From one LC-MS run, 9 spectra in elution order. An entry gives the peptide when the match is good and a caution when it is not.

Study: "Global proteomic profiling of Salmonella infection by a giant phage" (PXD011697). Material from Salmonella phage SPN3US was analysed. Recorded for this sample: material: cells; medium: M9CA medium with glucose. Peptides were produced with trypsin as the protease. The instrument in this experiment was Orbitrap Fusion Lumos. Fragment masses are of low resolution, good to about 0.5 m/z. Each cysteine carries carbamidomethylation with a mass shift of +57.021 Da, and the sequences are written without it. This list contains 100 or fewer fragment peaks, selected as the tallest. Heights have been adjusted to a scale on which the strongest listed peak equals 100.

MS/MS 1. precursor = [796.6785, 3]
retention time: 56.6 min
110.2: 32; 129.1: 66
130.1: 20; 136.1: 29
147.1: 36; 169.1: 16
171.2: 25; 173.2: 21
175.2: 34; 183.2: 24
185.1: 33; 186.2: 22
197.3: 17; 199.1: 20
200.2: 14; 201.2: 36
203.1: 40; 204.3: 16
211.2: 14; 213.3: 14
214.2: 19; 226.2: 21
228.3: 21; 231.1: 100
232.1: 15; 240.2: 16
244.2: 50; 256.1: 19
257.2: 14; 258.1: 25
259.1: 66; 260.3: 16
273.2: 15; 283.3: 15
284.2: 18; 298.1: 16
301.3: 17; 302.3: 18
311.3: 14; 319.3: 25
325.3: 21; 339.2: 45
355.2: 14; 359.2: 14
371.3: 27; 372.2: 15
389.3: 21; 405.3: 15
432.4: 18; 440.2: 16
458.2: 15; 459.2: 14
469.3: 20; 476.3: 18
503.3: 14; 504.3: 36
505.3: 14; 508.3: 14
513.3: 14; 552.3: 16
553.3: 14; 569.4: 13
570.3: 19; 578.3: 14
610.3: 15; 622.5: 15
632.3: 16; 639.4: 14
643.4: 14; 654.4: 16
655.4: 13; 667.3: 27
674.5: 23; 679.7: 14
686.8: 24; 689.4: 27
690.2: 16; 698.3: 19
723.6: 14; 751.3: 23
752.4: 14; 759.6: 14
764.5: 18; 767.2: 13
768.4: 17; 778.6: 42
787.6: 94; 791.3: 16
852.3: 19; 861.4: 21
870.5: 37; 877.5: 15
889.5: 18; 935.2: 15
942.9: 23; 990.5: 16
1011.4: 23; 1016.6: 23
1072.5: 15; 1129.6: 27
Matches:
* VD(-h2o)GLHYFSDDKGSDGDQTYMR	85%
Intensity explained: 20% | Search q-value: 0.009
Peak annotations: y1 175.2, y3 469.3, y4 570.3, y7 870.5, y9 1072.5, y10 1129.6, y12^2 686.8, y15^2 861.4, y16^2 942.9, y17^2 1011.4, b5 504.3, b6 667.3, y4-H2O 552.3, a3 226.2, a5 476.3, a6 639.4, imm H 110.2, imm Y 136.1, b5+i 505.3

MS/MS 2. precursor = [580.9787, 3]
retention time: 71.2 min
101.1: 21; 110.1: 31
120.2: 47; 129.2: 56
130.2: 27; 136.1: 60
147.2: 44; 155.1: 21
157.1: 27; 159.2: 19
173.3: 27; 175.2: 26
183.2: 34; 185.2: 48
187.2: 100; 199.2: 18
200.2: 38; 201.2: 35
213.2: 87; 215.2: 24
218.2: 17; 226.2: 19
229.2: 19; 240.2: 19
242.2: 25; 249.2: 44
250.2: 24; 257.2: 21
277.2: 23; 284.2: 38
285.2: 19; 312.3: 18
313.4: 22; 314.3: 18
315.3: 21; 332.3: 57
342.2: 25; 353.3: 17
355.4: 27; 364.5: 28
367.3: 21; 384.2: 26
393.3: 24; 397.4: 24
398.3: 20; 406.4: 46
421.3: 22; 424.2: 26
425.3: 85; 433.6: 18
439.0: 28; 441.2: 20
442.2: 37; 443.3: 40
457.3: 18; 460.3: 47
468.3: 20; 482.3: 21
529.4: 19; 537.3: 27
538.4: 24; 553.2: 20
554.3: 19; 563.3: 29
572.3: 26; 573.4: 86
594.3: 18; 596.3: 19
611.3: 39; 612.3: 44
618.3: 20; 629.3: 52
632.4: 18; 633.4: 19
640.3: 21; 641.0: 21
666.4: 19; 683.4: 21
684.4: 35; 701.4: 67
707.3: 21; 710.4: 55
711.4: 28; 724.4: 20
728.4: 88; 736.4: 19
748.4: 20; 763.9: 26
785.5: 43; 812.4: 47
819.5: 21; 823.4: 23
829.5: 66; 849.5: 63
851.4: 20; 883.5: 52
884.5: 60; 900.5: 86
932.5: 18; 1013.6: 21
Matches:
* QAN(deam)GSLGVLAQQLQNAK	80%
* Q(deam)ANGSLGVLAQQLQNAK	5%
Peak annotations (best match): y1 147.2, y2 218.2, y3 332.3, y4 460.3, y5 573.4, y6 701.4, y7 829.5, y8 900.5, y9 1013.6, b6 572.3, b7 629.3, b8 728.4, b9^2 421.3, y1-H2O 129.2, y6-H2O 683.4, b5-H2O 441.2, b7-H2O 611.3, b7-NH3 612.3, b9-H2O 823.4, a1 101.1, b2 or y2-H2O 200.2, y4-H2O or b5-NH3 442.2

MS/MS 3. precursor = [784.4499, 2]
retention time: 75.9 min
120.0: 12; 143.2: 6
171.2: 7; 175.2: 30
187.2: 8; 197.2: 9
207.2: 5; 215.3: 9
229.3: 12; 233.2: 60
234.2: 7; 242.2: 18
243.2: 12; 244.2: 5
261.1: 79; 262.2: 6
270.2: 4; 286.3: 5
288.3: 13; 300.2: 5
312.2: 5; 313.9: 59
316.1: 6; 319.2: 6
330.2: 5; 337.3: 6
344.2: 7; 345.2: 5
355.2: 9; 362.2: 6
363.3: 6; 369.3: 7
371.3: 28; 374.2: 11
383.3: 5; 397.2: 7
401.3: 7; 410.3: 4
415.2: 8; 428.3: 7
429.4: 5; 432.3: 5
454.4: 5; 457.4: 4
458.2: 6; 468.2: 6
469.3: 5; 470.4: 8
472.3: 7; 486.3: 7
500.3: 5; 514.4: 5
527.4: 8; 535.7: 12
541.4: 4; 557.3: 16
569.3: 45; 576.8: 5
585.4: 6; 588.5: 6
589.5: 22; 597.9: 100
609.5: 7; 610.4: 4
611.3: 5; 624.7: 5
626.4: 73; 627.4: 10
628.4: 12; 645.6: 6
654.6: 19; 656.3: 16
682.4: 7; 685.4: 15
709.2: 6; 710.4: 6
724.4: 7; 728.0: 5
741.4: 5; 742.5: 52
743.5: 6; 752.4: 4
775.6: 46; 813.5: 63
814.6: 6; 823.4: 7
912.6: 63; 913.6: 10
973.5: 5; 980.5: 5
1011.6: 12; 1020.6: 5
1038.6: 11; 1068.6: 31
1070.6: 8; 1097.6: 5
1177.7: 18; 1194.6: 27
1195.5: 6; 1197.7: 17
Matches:
* (ac)-AFLPGSLVDVRPVR	80%
Peak annotations: y1 175.2, y3 371.3, y4 527.4, y5 626.4, y6 741.4, y10 1097.6, y11 1194.6, y11^2 597.9, y12^2 654.6, y13^2 728.0, b2 261.1, b3 374.2, b11 1197.7, y5-NH3 609.5, y6-NH3 724.4, y11-NH3 1177.7, a2 233.2, a5 500.3, precursor-H2O^2 775.6, imm F 120.0, y5+i 627.4, y11+i 1195.5

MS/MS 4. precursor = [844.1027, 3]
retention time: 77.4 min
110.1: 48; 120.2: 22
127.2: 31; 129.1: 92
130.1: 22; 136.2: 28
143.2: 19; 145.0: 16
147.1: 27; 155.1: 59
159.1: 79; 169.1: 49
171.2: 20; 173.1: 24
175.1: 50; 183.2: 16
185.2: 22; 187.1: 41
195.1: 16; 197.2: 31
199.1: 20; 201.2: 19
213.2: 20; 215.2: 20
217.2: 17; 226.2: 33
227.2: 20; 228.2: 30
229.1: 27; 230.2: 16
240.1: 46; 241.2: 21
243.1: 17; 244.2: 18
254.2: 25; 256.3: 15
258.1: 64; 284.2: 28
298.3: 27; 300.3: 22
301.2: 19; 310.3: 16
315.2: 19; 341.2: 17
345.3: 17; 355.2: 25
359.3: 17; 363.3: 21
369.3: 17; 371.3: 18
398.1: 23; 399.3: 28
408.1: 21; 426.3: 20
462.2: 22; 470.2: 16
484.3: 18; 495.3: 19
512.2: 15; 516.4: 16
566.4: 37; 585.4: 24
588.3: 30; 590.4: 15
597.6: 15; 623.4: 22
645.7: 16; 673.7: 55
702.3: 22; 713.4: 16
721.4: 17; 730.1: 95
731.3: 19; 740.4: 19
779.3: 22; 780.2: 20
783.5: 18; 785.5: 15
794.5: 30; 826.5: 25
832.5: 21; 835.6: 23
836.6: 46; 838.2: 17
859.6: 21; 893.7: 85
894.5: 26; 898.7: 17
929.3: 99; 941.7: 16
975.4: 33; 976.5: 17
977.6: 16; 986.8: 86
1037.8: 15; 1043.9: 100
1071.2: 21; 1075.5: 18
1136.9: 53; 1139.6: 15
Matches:
* EQWNDANNVLTLRPGVVVGYER isolated at M+1	90%
Intensity explained: 36% | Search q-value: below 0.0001
Peak annotations: y1 175.1, y5 623.4, y9 975.4, y10^2 566.4, y12^2 673.7, y13^2 730.1, y15^2 836.6, y16^2 893.7, y17^2 929.3, y18^2 986.8, y19^2 1043.9, y20^2 1136.9, b2 258.1, b14^2 826.5, b2-H2O 240.1, b3-H2O 426.3, imm Y 136.2, imm W 159.1, y9+i 976.5

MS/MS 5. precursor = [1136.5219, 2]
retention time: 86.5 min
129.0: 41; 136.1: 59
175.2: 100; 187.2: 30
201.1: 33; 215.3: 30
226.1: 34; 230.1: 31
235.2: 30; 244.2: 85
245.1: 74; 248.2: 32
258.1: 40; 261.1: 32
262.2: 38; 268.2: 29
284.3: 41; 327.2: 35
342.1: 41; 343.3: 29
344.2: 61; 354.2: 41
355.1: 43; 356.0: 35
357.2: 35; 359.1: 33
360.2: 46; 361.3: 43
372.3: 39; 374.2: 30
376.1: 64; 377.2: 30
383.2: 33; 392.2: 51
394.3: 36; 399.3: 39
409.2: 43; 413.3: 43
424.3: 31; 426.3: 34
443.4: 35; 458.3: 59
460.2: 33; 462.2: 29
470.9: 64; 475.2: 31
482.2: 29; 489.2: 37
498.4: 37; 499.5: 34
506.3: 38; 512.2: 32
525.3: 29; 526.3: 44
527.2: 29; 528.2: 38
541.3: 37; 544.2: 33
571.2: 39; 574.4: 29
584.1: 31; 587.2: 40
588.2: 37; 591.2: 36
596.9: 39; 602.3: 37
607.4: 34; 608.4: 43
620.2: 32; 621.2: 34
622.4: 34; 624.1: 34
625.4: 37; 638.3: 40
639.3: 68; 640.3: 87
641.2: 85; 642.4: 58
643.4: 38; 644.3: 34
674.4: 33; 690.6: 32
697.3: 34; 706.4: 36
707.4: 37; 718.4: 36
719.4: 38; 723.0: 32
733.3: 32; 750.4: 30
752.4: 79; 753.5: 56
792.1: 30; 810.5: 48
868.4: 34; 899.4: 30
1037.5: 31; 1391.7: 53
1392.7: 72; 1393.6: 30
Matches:
* VNEDEMYPGEAGIDIYN(deam)LTK	60%
Peak annotations: y2 248.2, y3 361.3, y5 639.3, y6 752.4, y9 1037.5, y13 1391.7, b4 458.3, b5 587.2, b6 718.4, imm Y 136.1

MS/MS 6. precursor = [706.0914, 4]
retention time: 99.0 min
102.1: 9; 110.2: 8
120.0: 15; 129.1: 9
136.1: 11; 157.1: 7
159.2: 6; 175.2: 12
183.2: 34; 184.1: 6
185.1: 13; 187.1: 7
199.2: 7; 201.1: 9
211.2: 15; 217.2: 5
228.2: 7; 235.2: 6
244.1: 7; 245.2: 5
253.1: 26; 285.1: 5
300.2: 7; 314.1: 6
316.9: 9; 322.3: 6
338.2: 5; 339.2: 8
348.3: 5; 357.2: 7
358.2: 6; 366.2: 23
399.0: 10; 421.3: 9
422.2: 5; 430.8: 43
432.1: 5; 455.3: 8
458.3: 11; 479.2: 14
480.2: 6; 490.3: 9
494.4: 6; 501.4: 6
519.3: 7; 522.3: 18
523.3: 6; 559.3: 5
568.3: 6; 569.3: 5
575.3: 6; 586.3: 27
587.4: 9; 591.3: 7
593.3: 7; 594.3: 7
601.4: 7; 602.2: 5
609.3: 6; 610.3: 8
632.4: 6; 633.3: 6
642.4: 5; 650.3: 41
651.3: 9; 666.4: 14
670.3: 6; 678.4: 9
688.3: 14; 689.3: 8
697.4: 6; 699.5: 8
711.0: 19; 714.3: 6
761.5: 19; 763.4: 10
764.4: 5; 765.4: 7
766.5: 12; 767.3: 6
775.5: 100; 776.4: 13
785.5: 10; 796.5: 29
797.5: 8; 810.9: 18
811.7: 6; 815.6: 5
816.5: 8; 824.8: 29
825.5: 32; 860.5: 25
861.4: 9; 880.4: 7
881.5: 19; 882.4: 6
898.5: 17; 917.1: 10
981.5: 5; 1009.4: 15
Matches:
* DHLLDELDHNW(diox)EVLAEPIQTVM(ox)R	80%
Peak annotations: y1 175.2, y2 322.3, y3 421.3, y3^2 211.2, y4 522.3, y5 650.3, y6 763.4, y7 860.5, y7^2 430.8, b2 253.1, b3 366.2, b4 479.2, b5 594.3, b11^2 711.0, b12^2 775.5, b13^2 824.8, b14^2 881.5, b15^2 917.1, b16^2 981.5, y1-H2O 157.1, y5-H2O 632.4, y5-NH3 633.3, b12-H2O^2 766.5, a3 338.2, b4+i 480.2, y4+i 523.3, y5+i 651.3, y6+i 764.4, y7+i 861.4

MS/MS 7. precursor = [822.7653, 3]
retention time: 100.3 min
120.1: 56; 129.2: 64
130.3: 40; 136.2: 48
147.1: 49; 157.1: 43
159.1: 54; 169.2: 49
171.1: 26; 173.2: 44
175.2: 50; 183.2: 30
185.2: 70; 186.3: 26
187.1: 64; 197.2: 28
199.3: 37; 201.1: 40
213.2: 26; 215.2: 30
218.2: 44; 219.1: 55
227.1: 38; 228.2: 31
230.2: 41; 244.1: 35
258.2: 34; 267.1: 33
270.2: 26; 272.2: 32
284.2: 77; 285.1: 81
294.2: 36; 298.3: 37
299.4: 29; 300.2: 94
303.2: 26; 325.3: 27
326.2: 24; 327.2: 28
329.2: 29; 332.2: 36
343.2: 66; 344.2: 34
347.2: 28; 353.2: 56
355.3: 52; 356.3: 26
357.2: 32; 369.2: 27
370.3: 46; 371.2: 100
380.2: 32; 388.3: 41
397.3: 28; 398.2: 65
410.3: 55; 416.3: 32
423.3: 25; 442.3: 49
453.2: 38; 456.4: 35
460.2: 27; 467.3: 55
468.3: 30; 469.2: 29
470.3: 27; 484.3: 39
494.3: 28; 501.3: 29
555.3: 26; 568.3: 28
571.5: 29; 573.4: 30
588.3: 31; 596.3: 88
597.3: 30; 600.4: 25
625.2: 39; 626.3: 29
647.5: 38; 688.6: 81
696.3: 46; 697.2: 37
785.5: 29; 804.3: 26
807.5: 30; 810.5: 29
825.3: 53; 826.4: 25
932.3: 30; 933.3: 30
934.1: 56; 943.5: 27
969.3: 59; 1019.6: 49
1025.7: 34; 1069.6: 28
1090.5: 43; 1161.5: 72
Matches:
* GGSTIIAFVEDPDGYKIELIEAK isolated at M+1	99%
Intensity explained: 18% | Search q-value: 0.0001
Peak annotations: y1 147.1, y2 218.2, y3 347.2, y4 460.2, y5 573.4, y8 943.5, y12^2 688.6, y14^2 810.5, y17^2 969.3, y18^2 1025.7, b4 303.2, b5 416.3, b7 600.4, b11 1090.5, y3-H2O 329.2, y5-H2O 555.3, a6 501.3, imm F 120.1, imm Y 136.2

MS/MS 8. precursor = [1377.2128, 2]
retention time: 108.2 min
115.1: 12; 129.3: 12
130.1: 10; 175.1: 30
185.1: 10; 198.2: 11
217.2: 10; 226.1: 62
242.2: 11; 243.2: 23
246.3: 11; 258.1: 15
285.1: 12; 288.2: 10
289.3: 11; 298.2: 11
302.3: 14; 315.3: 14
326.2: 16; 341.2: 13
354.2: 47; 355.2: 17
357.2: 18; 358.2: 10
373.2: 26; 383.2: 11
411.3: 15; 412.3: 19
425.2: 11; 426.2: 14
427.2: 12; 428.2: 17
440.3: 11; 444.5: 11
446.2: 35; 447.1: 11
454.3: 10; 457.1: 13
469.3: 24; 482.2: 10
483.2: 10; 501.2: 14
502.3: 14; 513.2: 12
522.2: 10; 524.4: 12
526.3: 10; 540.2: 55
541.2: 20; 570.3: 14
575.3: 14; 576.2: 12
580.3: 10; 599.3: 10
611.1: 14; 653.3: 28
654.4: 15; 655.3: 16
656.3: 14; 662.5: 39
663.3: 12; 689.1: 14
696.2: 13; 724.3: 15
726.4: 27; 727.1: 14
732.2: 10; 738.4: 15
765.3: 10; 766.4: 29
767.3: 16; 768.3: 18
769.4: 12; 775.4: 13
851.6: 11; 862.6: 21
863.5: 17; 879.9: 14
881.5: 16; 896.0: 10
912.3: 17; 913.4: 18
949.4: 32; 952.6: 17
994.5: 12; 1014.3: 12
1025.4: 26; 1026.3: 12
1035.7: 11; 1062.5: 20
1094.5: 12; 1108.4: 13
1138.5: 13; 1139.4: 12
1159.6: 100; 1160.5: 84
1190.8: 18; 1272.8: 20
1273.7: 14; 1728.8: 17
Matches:
* AWDPQQGEILLNDLPLSSLSESALR isolated at M+1	98%
Intensity explained: 40% | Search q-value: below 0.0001
Peak annotations: y1 175.1, y2 288.2, y4 446.2, y5 575.3, y6 662.5, y7 775.4, y8 862.6, y9 949.4, y10 1062.5, y11 1159.6, y12 1272.8, y22^2 1190.8, b2 258.1, b3 373.2, b6 726.4, b8 912.3, b9 1025.4, b10 1138.5, y3-H2O 341.2, y4-H2O 428.2, b5-H2O 580.3, b7-H2O 765.3, b7-NH3 766.4, a5 570.3, y4+i 447.1, y6+i 663.3, b7-NH3+i 767.3, b9+i 1026.3, y11+i 1160.5, y12+i 1273.7

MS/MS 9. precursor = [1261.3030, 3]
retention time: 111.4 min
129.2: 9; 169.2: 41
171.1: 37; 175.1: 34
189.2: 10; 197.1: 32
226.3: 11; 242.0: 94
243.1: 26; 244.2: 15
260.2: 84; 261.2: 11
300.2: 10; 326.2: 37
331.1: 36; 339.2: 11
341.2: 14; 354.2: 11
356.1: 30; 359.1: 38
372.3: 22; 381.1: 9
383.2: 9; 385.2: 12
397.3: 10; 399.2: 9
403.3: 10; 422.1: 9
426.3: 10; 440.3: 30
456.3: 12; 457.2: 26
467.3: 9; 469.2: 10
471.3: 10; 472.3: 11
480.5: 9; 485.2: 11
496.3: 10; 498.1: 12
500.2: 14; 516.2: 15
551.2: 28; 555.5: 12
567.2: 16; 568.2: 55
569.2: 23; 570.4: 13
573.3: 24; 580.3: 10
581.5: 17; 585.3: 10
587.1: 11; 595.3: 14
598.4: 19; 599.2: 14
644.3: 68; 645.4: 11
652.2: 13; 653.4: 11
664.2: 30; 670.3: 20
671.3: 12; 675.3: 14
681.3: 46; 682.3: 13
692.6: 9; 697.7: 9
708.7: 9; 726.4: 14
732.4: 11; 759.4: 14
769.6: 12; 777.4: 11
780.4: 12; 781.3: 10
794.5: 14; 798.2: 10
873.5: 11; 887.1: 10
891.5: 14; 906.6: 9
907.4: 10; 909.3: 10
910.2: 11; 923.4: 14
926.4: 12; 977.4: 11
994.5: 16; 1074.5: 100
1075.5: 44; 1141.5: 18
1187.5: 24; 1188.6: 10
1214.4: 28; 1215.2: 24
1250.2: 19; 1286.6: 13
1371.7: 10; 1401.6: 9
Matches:
* TSAVPVENQIIEAPAMVFESQHDVLPAFDAGLLDR isolated at M+2	95%
Intensity explained: 37% | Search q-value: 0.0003
Peak annotations: y1 175.1, y3 403.3, y4 516.2, y5 573.3, y6 644.3, y7 759.4, y8 906.6, y9 977.4, y10 1074.5, y11 1187.5, y12 1286.6, y13 1401.6, y23^2 1250.2, b3 260.2, b4 359.1, b5 456.3, b9 926.4, y3-H2O 385.2, b3-H2O 242.0, b8-H2O 780.4, a4 331.1, y6+i 645.4, y10+i 1075.5, y11+i 1188.6